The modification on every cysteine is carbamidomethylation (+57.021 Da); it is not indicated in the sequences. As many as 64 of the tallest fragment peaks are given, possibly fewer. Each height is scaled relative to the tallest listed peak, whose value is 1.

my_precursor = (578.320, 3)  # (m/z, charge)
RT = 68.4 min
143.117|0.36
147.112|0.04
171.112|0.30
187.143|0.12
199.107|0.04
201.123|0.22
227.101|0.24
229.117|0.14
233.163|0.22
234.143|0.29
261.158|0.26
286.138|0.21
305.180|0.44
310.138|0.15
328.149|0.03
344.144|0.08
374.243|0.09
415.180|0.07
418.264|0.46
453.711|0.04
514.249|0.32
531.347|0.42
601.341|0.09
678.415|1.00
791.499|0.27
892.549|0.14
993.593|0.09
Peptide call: VADLDPETTLFIIASK
Chance of being right: 99%
Not ruled out: none found
Mods: none | Molecular formula: C79H129N17O26 | Matched intensity: 97% | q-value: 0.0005 | Neutral mass: 1731.938 Da
Peak assignments:
143.117|0.36 <a2>
147.112|0.04 <y1>
171.112|0.30 <b2>
187.143|0.12 <unknown>
199.107|0.04 <internal-PE-CO>
201.123|0.22 <y4-NH3²⁺>
227.101|0.24 <internal-PE>
229.117|0.14 <internal-DL>
233.163|0.22 <internal-LF-CO>
234.143|0.29 <y2>
261.158|0.26 <internal-LF>
286.138|0.21 <b3>
305.180|0.44 <y3>
310.138|0.15 <internal-PET-H2O>
328.149|0.03 <internal-PET>
344.144|0.08 <internal-DLD>
374.243|0.09 <internal-LFI>
415.180|0.07 <internal-ADLD>
418.264|0.46 <y4>
453.711|0.04 <unknown>
514.249|0.32 <b5>
531.347|0.42 <y5>
601.341|0.09 <y11-H2O²⁺>
678.415|1.00 <y6>
791.499|0.27 <y7>
892.549|0.14 <y8>
993.593|0.09 <y9>

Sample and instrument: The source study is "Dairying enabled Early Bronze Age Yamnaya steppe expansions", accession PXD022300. Experimental condition: organism: Homo sapiens; material: dental calculus (ancient). Cleavage enzyme: trypsin. Data were collected on Q Exactive HF.